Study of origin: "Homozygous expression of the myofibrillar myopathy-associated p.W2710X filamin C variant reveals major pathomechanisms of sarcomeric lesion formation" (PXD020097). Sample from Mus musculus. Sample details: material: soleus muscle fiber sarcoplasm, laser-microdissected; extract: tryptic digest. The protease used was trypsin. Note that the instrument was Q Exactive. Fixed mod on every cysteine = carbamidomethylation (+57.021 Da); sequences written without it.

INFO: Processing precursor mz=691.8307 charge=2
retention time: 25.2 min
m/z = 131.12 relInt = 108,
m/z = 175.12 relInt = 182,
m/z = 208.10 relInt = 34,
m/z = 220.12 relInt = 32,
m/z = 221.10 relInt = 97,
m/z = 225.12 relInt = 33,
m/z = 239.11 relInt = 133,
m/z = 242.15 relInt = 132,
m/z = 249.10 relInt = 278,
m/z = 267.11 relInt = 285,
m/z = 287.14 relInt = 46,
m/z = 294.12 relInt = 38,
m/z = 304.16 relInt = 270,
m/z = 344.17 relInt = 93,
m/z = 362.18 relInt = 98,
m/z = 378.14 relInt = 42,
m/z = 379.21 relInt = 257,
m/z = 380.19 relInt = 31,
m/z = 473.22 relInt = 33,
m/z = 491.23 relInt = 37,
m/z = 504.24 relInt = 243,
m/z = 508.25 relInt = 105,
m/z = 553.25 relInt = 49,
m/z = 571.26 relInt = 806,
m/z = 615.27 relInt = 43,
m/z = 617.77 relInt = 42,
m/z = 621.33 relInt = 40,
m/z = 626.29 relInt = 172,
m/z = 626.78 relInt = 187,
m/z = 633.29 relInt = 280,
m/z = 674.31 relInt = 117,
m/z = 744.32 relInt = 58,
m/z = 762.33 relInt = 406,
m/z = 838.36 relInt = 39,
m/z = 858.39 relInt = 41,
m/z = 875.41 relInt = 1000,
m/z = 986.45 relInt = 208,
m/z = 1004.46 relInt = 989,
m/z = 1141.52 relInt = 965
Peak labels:
m/z 175.12: y1 +R
m/z 304.16: y2 +E
m/z 504.24: y4 +AE
m/z 633.29: y5 +E
m/z 762.33: y6 +E
m/z 875.41: y7 +L
m/z 1004.46: y8 +E
m/z 1141.52: y9 +H
m/z 571.26: y9++
m/z 242.15: b2 +IQ
m/z 379.21: b3 +H
m/z 508.25: b4 +E
m/z 621.33: b5 +L
m/z 287.14: y2-NH3
m/z 615.27: y5-H2O
m/z 744.32: y6-H2O
m/z 858.39: y7-NH3
m/z 986.45: y8-H2O
m/z 626.29: y10-H2O++
m/z 626.78: y10-NH3++
m/z 225.12: b2-NH3
m/z 362.18: b3-NH3
m/z 491.23: b4-NH3
m/z 239.11: internal-HE-CO
m/z 249.10: internal-HE-H2O
m/z 267.11: internal-HE
m/z 380.19: internal-HEL
Candidates, best first:
1. IQHELEEAEER	tentative
2. LQHELEEAEER	tentative
The sequence fits with Ile and with Leu.